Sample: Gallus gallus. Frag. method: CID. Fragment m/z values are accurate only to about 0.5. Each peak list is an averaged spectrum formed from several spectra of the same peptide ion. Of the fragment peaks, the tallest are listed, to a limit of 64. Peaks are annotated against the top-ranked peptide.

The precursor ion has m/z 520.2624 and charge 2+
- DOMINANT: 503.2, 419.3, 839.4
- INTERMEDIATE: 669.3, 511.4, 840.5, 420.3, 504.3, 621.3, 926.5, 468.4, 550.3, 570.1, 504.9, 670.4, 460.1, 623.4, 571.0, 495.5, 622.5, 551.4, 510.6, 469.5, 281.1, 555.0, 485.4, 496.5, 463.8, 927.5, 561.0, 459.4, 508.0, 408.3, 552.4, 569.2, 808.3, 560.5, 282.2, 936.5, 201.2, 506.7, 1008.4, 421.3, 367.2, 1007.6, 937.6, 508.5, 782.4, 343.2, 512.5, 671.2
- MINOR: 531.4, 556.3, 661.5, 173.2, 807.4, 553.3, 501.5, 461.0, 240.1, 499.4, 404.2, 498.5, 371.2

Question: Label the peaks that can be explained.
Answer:
| m/z | ion |
|---|---|
| 419.3 | y3 |
| 669.3 | y5 |
| 839.4 | y7 |
| 936.5 | y8 |
| 201.2 | b2 |
| 371.2 | b4 |
| 621.3 | b6 |
| 343.2 | a4 |
| 511.4 | precursor-H2O++ |
| 670.4 | y5 isotope |
| 840.5 | y7 isotope |

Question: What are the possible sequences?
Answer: CPLGHLPM[Oxidation]R (0.95)

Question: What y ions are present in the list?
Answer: y3, y5, y7 and y8.

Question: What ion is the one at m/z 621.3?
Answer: The ion observed at m/z 621.3 is b6. It represents the first 6 residues (CPLGHL), charge 1+.

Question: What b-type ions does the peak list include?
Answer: b2, b4 and b6.